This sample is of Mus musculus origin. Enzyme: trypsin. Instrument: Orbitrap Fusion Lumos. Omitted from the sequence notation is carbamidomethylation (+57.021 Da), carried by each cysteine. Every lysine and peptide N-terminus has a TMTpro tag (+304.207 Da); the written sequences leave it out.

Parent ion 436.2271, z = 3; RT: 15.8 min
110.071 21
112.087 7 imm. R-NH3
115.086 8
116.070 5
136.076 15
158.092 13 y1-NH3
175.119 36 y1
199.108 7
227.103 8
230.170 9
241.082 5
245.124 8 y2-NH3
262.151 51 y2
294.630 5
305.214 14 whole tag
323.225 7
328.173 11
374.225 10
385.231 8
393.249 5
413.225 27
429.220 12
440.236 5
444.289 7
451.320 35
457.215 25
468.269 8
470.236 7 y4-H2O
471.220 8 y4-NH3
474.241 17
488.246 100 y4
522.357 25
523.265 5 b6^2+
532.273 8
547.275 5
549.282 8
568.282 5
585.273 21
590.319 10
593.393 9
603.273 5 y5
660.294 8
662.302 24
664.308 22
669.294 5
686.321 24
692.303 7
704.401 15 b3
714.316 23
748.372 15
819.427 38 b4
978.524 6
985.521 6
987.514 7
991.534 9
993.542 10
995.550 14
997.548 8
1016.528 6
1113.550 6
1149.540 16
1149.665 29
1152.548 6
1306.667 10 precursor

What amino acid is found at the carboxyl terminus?
R, that is, arginine.

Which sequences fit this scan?
RQDDPESR
Conf.: 99%

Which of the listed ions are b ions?
b3, b4 and b6.

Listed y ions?
y1, y2, y4 and y5.

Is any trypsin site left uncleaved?
Yes: after R1 (1 in all).